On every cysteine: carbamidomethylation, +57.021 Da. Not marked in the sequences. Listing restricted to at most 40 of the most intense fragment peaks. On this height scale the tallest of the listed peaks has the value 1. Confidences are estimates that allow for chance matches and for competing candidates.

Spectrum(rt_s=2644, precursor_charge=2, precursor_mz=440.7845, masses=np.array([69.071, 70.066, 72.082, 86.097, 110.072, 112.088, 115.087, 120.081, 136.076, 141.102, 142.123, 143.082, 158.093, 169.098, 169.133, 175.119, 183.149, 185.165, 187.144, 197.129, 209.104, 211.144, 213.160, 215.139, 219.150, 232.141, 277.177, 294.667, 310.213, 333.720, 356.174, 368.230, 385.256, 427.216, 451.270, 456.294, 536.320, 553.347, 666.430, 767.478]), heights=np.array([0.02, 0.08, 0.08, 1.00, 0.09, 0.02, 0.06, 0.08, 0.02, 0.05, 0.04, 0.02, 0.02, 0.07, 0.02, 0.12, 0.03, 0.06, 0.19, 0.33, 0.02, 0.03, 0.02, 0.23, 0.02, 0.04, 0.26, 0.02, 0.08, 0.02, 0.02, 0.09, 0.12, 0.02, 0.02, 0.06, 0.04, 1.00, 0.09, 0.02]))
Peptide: ITIPAPLR
Assignment confidence: very strong
Chemical formula: C41H73N11O10; Calculated monoisotopic mass: 879.5542 Da; Error: +0.3 ppm; Explained intensity: 86%; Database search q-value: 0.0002; Measured neutral mass: 879.554 Da; Residues whose order the peaks leave open: P6-L7
Explained peaks: 86.097 is immonium L/I; 553.347 is y5; 197.129 is b2-H2O; 277.177 is y5²⁺; 215.139 is b2; 187.144 is a2; 385.256 is y3; 175.119 is y1; 666.430 is y6; 368.230 is y3-NH3; 310.213 is b3-H2O; 70.066 is immonium P; 169.098 is int PA; 456.294 is y4; 141.102 is int PA-CO; 536.320 is y5-NH3; 211.144 is int IP; 183.149 is int IP-CO; 767.478 is y7; 333.720 is y6²⁺; 112.088 is immonium R-NH3; 158.093 is y1-NH3

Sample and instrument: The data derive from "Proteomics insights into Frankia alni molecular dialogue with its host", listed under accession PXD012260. Organism(s): Frankia alni ACN14a. Cleavage enzyme: trypsin. The spectra were recorded on Q Exactive.